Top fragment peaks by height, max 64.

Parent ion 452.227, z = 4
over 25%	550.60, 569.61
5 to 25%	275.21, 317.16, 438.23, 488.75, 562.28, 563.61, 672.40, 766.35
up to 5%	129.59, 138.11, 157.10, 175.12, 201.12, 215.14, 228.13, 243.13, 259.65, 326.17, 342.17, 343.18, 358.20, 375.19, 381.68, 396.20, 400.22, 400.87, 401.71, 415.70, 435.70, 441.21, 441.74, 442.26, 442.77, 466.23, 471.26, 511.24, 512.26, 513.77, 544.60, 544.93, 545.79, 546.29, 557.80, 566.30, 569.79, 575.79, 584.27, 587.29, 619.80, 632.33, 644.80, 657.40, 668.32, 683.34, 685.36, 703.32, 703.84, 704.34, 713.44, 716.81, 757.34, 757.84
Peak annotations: y2 +KK = 275.21, y2++ = 138.11, y4++ +QD = 259.65, y5++ +D = 317.16, y6++ +E = 381.68, y7++ +L = 438.23, y8++ +T = 488.75, y8+++ = 326.17, y9++ +F = 562.28, y9+++ = 375.19, y10++ +D = 619.80, y11++ +P = 668.32, y12++ +A = 703.84, y13+++ +K = 512.26, y14+++ +D = 550.60, y15+++ +G = 569.61, b2 +VG = 157.10, b4 +DK = 400.22, b5 +A = 471.26, b7 +PD = 683.34, b7++ = 342.17, b8++ +F = 415.70, b9++ +T = 466.23, b11++ +LE = 587.29, b12++ +D = 644.80, b14++ +QD = 766.35, y2-NH3++ = 129.59, b10-H2O++ = 513.77, b14-H2O++ = 757.34, b14-NH3++ = 757.84, TL internal = 215.14, LE internal = 243.13, PDFTLE internal = 703.32, y12++ M+1 = 704.34
Best candidate: VGDKAPDFTLEDQDKK [0.99]
Mods: none
Elemental formula: C78H124N20O29
Calculated monoisotopic mass: 1804.8843 Da
Matched intensity: 76%
Measured neutral mass: 1804.879 Da

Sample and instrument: Proteins were subjected to digestion with trypsin. How were the spectra acquired? On LTQ Orbitrap Velos, using CID.